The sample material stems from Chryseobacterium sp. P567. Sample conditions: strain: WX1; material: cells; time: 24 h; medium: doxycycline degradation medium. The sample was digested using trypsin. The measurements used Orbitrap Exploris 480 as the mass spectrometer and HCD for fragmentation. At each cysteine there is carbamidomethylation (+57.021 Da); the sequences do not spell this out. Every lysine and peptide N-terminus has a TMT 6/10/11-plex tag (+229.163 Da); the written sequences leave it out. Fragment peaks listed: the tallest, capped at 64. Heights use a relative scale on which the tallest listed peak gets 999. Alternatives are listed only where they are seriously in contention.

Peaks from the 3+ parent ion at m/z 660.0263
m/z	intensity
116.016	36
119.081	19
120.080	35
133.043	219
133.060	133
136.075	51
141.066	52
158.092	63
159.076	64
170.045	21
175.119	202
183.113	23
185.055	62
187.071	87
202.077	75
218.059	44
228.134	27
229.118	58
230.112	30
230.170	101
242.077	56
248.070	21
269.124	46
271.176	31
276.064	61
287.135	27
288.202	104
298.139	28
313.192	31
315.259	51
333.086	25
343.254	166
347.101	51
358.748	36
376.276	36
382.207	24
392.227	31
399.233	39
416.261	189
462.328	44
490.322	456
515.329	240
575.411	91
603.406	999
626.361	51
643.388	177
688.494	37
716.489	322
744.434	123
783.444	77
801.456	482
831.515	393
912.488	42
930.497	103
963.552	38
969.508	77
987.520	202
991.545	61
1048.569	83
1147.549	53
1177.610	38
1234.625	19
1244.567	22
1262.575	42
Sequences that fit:
1. LFLIDCGEGTQVQLR	0.99
Molecular formula: C84[13C]4H145N22[15N]O26S | Calculated monoisotopic mass: 1977.0556 Da | Precursor error: +0.7 ppm | Matched intensity: 91% | Backbone bonds with an ion: 14 of 14 | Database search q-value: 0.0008 | Protein: Ribonuclease Z (rnz, A0A411DLG1) | Location: 32-46 | Neutral mass: 1977.057 Da | Residues the ladder does not order: none
Ion assignments:
* 175.119 = y1
* 288.202 = y2
* 416.261 = y3
* 515.329 = y4
* 643.388 = y5
* 744.434 = y6
* 801.456 = y7
* 930.497 = y8
* 987.520 = y9
* 1147.549 = y10
* 1262.575 = y11
* 343.254 = b1
* 490.322 = b2
* 603.406 = b3
* 716.489 = b4
* 831.515 = b5
* 991.545 = b6
* 1048.569 = b7
* 1177.610 = b8
* 1234.625 = b9
* 158.092 = y1-17
* 271.176 = y2-17
* 399.233 = y3-17
* 626.361 = y5-17
* 783.444 = y7-18
* 392.227 = y7-18(2+)
* 912.488 = y8-18
* 969.508 = y9-18
* 1244.567 = y11-18
* 315.259 = a1
* 462.328 = a2
* 575.411 = a3
* 688.494 = a4
* 963.552 = a6
* 141.066 = GT-18 internal
* 159.076 = GT internal
* 187.071 = GE internal
* 218.059 = CG internal
* 228.134 = QV internal
* 229.118 = ID internal
* 230.112 = TQ internal
* 248.070 = DC-28 internal
* 269.124 = GTQ-18 internal
* 276.064 = DC internal
* 287.135 = GTQ internal
* 333.086 = DCG internal
* 347.101 = CGE internal
* 120.080 = imm. F
* 133.043 = imm. C(cam)
* 230.170 = intact tag